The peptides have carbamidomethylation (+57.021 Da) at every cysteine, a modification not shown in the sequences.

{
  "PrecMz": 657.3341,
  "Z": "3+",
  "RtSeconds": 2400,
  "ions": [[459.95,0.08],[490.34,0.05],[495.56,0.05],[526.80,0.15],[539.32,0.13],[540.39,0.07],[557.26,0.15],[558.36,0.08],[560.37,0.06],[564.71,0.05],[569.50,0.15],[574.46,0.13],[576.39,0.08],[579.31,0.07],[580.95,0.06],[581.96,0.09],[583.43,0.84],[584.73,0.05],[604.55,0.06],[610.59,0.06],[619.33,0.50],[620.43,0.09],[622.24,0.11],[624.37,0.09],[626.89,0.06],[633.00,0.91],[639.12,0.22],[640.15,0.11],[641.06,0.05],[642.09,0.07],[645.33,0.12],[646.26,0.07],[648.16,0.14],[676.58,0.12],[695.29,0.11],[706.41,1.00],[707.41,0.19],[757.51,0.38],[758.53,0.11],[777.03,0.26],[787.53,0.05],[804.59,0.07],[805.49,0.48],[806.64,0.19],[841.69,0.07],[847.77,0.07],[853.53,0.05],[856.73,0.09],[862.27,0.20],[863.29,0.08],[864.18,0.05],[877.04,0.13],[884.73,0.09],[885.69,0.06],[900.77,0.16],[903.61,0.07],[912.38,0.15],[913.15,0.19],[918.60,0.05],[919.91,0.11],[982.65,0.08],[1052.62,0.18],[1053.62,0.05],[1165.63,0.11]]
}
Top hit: GINAHPEFGELVSEEITK
ID confidence: strong
Elemental formula: C87H136N22O30
Monoisotopic mass: 1968.9793 Da
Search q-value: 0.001
From protein: Fumarate hydratase class II (fumC, P07343)
Residues: 233-250
Species: Bacillus subtilis
Termini: one end was not made by the enzyme
Order not fixed by the main ion series: G1-I2, N3-A4, H5-E10, E15-I16
What each peak is:
y4+	490.34
y5+	619.33
y6+	706.41
y7+	805.49
y8+	918.60
y8++	459.95
y14+++	539.32
y16++	900.77
b10+	1052.62
b10++	526.80
b11+	1165.63
b11++	583.43
b12++	633.00
b13++	676.58
b16++	862.27
b17++	912.38
y7-H2O+	787.53
b11-H2O++	574.46
y5+ isotope	620.43
y6+ isotope	707.41
y7+ isotope	806.64
b10+ isotope	1053.62

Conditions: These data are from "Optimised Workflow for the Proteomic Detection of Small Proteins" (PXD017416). The specimen is from Bacillus subtilis subsp. subtilis str. 168. Sample conditions: strain: 168 trp+; material: cells (intracellular proteins); extract: Lys-C digest; method: LTQ Orbitrap Elite, CID. For these spectra the fragmentation method was CID. MS2 resolution: low (0.5 m/z tolerance).